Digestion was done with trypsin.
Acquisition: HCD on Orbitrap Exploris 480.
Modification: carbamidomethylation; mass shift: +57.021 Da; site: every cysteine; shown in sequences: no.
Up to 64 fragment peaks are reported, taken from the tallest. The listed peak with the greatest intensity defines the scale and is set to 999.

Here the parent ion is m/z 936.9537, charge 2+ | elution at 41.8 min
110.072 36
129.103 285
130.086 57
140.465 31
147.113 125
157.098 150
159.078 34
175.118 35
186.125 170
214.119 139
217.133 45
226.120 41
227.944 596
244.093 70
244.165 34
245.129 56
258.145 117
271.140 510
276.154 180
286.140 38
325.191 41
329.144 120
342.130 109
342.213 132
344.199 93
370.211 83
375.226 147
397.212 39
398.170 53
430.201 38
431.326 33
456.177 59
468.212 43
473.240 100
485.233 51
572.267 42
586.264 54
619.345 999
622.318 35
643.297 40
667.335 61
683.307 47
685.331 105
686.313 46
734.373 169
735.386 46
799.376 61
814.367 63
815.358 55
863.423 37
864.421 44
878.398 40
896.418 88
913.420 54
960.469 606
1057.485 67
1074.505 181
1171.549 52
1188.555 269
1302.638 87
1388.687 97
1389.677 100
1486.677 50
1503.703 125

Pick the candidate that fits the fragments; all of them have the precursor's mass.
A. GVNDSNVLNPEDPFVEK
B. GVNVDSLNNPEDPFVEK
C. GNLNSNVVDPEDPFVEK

B, that is, GVNVDSLNNPEDPFVEK.

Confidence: very strong, 99%
Interpreted peaks: a2 (129.10); y1-NH3 (130.09); y1 (147.11); b2 (157.10); int(VN-CO) (186.13); int(VN) (214.12); int(PF-CO) (217.13); int(PF) (245.13); y2-H2O (258.15); b3 (271.14); y2 (276.15); int(NVD) (329.14); int(PED) (342.13); a4 (342.21); int(PFV) (344.20); b4 (370.21); y3 (375.23); int(NPED) (456.18); b5-NH3 (468.21); int(PFVE) (473.24); b5 (485.23); b6 (572.27); y10-NH3²⁺ (586.26); y5 (619.35); b7-H2O (667.34); y12-NH3²⁺ (686.31); y6 (734.37); y7 (863.42); b9-NH3 (896.42); y8 (960.47); y9-NH3 (1057.49); y9 (1074.51); y10-NH3 (1171.55); y10 (1188.56); y12 (1388.69); y13-NH3 (1486.68); y13 (1503.70)